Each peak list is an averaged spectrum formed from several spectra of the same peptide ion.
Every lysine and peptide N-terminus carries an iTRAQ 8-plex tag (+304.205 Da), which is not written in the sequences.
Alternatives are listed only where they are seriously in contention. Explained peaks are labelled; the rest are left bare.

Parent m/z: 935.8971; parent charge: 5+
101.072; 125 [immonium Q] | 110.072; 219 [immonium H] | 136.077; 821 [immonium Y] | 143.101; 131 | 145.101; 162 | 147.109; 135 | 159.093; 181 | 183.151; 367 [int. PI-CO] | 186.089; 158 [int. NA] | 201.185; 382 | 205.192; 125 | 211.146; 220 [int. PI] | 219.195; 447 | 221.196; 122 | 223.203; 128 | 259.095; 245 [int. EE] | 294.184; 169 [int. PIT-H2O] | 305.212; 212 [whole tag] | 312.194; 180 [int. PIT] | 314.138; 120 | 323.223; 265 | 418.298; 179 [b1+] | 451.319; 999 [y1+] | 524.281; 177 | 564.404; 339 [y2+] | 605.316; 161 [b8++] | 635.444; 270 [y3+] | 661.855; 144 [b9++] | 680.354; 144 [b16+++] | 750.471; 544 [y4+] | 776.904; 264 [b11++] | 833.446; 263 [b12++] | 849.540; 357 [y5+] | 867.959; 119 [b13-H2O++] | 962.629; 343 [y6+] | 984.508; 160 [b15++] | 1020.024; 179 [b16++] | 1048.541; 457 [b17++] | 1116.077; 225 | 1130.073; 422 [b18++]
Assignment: ISEETHHALTELSTNAGYPITETLSGSGDLGQVLVDAIK, 90%
Modified residues: only the fixed ones
Formula: C190[13C]14H332N52[15N]2O70
Protein match: Universal stress protein A (uspA, P0AED0)
Residues: 62-100
Taxon: Escherichia coli
Order not fixed by the main ion series: S2-A8, T10-E11, S13-N15, P19-V33

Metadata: This sample is of Escherichia coli origin. Fragmentation by HCD.